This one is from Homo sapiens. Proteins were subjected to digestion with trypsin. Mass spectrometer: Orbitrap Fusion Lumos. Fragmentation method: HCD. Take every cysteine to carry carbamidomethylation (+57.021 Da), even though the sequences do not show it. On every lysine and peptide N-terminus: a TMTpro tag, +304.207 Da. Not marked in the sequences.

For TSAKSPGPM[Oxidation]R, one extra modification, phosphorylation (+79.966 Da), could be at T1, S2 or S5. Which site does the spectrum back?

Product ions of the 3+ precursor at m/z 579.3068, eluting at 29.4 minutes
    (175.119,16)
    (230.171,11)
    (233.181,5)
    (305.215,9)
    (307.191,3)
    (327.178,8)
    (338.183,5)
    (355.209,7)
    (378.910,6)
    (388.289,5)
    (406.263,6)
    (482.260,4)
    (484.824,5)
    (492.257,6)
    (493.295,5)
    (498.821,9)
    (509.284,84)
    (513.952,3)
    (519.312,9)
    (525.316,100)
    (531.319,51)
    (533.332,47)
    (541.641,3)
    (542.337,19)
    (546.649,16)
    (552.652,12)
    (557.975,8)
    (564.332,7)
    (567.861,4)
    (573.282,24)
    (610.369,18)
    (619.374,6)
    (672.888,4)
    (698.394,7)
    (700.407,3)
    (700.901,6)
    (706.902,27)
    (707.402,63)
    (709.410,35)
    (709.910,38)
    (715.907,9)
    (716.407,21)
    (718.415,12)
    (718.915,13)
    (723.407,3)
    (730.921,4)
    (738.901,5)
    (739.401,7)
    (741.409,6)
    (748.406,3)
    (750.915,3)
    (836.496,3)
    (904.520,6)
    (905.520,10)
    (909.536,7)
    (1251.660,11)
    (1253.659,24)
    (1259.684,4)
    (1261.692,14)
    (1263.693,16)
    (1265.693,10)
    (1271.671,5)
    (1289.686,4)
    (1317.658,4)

S5 carries the modification: TSAKS[Phospho]PGPM[Oxidation]R. It is S5, and not S2, that fits b2+ at 493.295, b4++ at 498.821 and b3+ at 564.332. When tested against b1+ at 406.263, b4++ at 498.821 and b3+ at 564.332, the placement at S5 holds and the placement at T1 does not.

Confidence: 0.99
Fragment annotation: 175.119 = y1+, 305.215 = cleaved tag, 355.209 = y3-CH4SO+, 406.263 = b1+, 493.295 = b2+, 498.821 = b4++, 509.284 = y5-CH4SO+, 533.332 = b5-H3PO4++, 546.649 = precursor-H3PO4+++, 557.975 = precursor-CH4SO+++, 564.332 = b3+, 573.282 = y5+, 610.369 = b7-H3PO4++